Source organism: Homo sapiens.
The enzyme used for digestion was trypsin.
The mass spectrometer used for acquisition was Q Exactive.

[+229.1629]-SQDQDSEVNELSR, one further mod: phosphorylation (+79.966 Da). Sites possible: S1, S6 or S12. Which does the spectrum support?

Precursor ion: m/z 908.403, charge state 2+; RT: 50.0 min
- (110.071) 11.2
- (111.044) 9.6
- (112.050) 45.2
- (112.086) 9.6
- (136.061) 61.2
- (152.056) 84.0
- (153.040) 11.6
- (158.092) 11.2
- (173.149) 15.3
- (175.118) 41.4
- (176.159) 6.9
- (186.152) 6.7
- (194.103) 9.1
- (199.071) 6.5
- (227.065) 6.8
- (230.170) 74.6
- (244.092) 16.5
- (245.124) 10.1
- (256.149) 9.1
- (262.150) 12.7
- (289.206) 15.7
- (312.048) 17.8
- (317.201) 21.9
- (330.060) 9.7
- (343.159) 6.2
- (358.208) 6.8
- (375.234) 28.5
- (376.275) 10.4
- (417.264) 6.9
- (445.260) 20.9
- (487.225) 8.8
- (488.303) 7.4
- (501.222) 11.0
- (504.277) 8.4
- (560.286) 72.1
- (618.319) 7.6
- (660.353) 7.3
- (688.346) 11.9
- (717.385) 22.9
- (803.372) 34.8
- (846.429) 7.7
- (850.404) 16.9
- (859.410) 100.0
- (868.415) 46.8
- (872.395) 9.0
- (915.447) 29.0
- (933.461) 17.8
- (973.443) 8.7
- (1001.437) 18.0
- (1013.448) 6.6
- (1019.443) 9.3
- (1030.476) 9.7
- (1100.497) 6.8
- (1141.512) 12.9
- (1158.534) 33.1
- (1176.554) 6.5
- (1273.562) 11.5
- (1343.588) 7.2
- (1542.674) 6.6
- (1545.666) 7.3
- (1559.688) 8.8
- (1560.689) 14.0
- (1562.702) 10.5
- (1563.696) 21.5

Agreement with b1 at 317.201, b3 at 560.286 and b5 at 803.372 is found for S6 but not for S1. Ion(s) y2 at 262.150, y3 at 375.234 and y6 at 717.385: match for S6, no match for S12. The residue carrying it is S6: [+229.1629]-SQDQDS[+79.9663]EVNELSR.

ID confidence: confident
Fragment ions: 112.086: immonium R-NH3, 158.092: y1-NH3, 175.118: y1, 230.170: whole tag, 244.092: internal QD, 245.124: y2-NH3, 262.150: y2, 289.206: a1, 317.201: b1, 343.159: internal EVN, 358.208: y3-NH3, 375.234: y3, 417.264: a2, 445.260: b2, 504.277: y4, 560.286: b3, 618.319: y5, 660.353: a4, 688.346: b4, 717.385: y6, 803.372: b5, 846.429: y7, 859.410: precursor-H3PO4++, 872.395: b6-H3PO4, 915.447: y8-H3PO4, 1001.437: b7-H3PO4, 1030.476: y9-H3PO4, 1100.497: b8-H3PO4, 1158.534: y10-H3PO4, 1273.562: y11-H3PO4, 1343.588: b10-H3PO4